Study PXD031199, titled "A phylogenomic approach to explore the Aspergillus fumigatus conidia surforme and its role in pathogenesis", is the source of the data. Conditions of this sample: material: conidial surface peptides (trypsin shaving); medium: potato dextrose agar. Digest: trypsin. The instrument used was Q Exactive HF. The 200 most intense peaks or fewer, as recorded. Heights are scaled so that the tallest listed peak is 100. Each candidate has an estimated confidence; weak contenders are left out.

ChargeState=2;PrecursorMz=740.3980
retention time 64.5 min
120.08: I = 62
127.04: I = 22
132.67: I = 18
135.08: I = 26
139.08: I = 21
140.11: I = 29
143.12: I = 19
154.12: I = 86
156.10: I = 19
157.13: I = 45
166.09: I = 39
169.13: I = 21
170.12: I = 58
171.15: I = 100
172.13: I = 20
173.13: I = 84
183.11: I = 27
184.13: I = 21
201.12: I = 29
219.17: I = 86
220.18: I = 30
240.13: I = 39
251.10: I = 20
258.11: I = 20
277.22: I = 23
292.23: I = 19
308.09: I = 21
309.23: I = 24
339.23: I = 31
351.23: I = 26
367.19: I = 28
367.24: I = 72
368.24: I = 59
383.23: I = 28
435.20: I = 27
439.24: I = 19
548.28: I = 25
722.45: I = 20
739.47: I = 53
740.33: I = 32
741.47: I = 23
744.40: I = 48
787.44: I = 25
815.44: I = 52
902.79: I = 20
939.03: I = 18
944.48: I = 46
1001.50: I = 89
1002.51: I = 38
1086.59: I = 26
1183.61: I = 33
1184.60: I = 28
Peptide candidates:
1) DYRLPVAEGLSLF 99%
Chemical formula: C69H106N16O20
Theoretical neutral mass: 1478.7769 Da
Precursor mass error: +3.1 ppm
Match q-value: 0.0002
Neutral mass: 1478.781 Da
Termini: one end was not made by the enzyme
Ions assigned: 166.09 (y1) | 435.20 (b3) | 548.28 (b4) | 744.40 (b6) | 815.44 (b7) | 944.48 (b8) | 1001.50 (b9) | 1183.61 (b11-H2O) | 251.10 (a2) | 787.44 (a7) | 120.08 (imm. F) | 1002.51 (b9 isotope)